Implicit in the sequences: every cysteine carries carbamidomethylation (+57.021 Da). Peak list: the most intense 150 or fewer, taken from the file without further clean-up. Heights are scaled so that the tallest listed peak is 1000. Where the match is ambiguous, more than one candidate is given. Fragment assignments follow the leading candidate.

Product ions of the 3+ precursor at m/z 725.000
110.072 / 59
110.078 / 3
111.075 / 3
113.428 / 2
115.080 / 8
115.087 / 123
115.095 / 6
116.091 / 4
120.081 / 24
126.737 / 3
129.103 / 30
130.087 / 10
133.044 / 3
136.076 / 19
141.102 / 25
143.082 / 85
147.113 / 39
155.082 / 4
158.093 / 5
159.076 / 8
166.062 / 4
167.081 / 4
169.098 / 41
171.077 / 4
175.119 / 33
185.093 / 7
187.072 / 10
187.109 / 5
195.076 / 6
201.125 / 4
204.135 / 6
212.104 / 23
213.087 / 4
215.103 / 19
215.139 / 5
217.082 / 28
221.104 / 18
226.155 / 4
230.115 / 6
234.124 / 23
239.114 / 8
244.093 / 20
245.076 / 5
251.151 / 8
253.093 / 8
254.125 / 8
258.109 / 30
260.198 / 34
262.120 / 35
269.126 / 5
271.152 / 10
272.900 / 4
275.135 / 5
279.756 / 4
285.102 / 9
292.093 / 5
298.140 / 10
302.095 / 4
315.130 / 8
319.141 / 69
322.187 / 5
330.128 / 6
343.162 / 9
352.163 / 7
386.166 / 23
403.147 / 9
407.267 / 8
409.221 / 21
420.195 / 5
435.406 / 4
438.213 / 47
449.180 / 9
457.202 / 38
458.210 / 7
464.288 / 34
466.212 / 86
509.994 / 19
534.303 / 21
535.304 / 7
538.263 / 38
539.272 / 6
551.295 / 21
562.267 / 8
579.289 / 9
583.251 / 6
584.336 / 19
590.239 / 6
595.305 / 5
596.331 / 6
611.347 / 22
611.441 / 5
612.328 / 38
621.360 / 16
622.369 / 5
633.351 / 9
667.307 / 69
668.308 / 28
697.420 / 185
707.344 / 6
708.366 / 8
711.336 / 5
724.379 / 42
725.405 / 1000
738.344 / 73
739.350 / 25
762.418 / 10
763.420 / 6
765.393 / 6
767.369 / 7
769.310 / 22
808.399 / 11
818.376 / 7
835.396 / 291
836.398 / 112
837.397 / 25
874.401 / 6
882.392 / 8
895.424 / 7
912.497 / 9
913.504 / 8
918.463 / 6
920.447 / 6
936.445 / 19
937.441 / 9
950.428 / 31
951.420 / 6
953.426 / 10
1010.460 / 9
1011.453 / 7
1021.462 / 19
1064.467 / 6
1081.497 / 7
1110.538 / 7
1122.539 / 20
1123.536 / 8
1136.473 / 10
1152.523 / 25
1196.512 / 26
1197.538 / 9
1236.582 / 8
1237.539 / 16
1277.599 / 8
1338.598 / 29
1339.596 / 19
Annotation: 175.119 y1 +R, 409.221 y3 +YA, 538.263 y4 +E, 667.307 y5 +E, 738.344 y6 +A, 835.396 y7 +P, 950.428 y8 +D, 1021.462 y9 +A, 1237.539 y11 +TD, 143.082 b1 +[Carbamyl]-V, 258.109 b2 +D, 386.166 b3 +Q, 457.202 b4 +A, 707.344 b6 +LH, 808.399 b7 +T, 936.445 b8 +Q, 1152.523 b10 +TD, 1338.598 b12 +AD, 818.376 b15²⁺ +PAE, 158.093 y1-NH3, 115.087 a1, 230.115 a2, 141.102 internal PA-CO, 159.076 internal DA-CO, 169.098 internal PA, 185.093 internal DP-CO, 187.072 internal DA, 213.087 internal DP, 217.082 internal TD, 221.104 internal HT-H2O, 239.114 internal HT, 244.093 internal DQ, 251.151 internal LH, 298.140 internal PAE, 315.130 internal DQA, 322.187 internal ALH, 330.128 internal AEE, 403.147 internal TDAD, 110.072 imm(H), 136.076 imm(Y), 111.075 imm(H) 13C, 116.091 a1 13C, 539.272 y4 13C, 668.308 y5 13C, 739.350 y6 13C, 836.398 y7 13C, 837.397 y7 13C2, 937.441 b8 13C, 1339.596 b12 13C
ID: [Carbamyl]-VDQALHTQTDADPAEEYAR
Reliability: confident, 99%
Other contenders: n/a
Chemical formula: C90H137N27O36 | Calculated monoisotopic mass: 2171.9720 Da | Protein's organism: Homo sapiens | Residues whose order the peaks leave open: L5-H6, T9-D10, Y17-A18

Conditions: Species of origin: Homo sapiens. For digestion, trypsin was used. Frag. method: HCD.